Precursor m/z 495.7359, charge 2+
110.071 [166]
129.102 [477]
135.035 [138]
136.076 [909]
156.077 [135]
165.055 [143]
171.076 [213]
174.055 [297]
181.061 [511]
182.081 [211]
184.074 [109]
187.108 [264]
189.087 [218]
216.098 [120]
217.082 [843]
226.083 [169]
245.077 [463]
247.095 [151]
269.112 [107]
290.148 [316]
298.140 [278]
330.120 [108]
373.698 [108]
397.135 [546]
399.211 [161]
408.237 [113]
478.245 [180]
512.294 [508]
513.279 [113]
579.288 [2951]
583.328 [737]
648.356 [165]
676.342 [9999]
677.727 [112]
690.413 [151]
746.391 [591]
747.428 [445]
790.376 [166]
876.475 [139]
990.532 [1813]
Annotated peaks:
| m/z | ion |
|---|---|
| 156.077 | y1 |
| 399.211 | y3 |
| 512.294 | y4 |
| 583.328 | y5 |
| 746.391 | y6 |
| 373.698 | y6^2+ |
| 245.077 | b2 |
| 217.082 | a2 |
| 110.071 | immonium H |
| 136.076 | immonium Y |
Matches:
1) DEYALRSH: 99%
Modified residues: none | Molecular formula: C42H63N13O15 | Theoretical neutral mass: 989.4567 Da | Error: +0.6 ppm | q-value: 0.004 | Protein match: Trifunctional enzyme subunit beta, mitochondrial (HADHB, P55084) | Position in protein: 242-249

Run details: Source species: Homo sapiens. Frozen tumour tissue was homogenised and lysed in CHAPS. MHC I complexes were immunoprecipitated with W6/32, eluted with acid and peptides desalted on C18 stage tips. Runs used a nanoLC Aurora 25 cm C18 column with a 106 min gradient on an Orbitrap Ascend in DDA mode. Recorded for this sample: material: primary tumor tissue (large intestine); clinical group: colorectal adenocarcinoma; extract: HLA class I peptides (W6/32 immunoprecipitation). No protease digestion was performed before the peptides were measured. Instrument: Orbitrap Ascend.